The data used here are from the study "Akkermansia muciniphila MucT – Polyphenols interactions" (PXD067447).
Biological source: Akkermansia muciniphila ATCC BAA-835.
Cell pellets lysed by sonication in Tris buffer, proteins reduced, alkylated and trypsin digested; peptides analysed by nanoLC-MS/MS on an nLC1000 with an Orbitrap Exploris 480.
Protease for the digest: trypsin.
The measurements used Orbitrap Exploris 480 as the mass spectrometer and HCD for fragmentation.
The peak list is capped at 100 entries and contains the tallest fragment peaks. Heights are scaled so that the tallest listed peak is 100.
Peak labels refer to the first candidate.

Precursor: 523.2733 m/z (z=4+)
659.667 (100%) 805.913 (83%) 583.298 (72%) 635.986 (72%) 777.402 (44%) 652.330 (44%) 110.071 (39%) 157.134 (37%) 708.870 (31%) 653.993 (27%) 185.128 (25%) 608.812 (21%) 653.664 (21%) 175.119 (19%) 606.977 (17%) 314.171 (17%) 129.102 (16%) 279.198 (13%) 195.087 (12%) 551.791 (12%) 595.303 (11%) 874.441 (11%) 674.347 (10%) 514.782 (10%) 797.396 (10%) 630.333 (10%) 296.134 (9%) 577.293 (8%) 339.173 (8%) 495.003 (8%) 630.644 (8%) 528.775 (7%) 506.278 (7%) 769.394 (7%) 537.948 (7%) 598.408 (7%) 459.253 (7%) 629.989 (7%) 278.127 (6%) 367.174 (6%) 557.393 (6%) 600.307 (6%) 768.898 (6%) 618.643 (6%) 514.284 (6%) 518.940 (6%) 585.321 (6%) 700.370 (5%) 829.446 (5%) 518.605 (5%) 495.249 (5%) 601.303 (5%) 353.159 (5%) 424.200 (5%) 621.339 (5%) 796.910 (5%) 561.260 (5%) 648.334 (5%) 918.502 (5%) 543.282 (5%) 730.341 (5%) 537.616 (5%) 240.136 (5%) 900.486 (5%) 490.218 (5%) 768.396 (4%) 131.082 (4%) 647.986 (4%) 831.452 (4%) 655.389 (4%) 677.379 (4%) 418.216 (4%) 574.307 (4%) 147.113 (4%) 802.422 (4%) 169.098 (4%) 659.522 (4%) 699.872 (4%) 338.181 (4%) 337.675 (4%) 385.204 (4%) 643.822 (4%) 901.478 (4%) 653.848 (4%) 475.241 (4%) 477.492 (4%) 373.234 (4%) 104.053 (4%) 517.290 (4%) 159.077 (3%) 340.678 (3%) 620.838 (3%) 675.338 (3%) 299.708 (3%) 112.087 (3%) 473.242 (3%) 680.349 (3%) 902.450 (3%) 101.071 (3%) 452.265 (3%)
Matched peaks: y1 +R = 175.12, y4 +LLR = 557.39, y4++ = 279.20, y7++ +AC[Propionamide]D = 459.25, y9++ +GQ = 551.79, y10++ +N = 608.81, y11++ +S = 652.33, y12++ +L = 708.87, y13++ +H = 777.40, y13+++ = 518.61, y14++ +G = 805.91, y14+++ = 537.62, y15+++ +H = 583.30, y16+++ +A = 606.98, y17+++ +S = 635.99, y18+++ +A = 659.67, y18++++ = 495.00, b2 +IA = 185.13, b7++ = 337.68, y5-NH3 = 655.39, y9-NH3++ = 543.28, y10-NH3++ = 600.31, y11-NH3++ = 643.82, y12-H2O++ = 699.87, y13-H2O++ = 768.40, y14-H2O++ = 796.91, y14-NH3++ = 797.40, b8-H2O++ = 385.20, a2 = 157.13, int AS-CO = 131.08, int AS = 159.08, int HG = 195.09, int SAH-H2O = 278.13, int SAH = 296.13, int HLS = 338.18, int SAHG = 353.16, int ASAH = 367.17, imm Q = 101.07, imm H = 110.07, imm R-NH3 = 112.09, y13+++ M+1 = 518.94, y14+++ M+1 = 537.95, y12-H2O++ M+1 = 700.37, y13-H2O++ M+1 = 768.90, y13-H2O++ M+2 = 769.39
Hits:
- IASAHGHLSNGQAC[Propionamide]DLLRR: 75%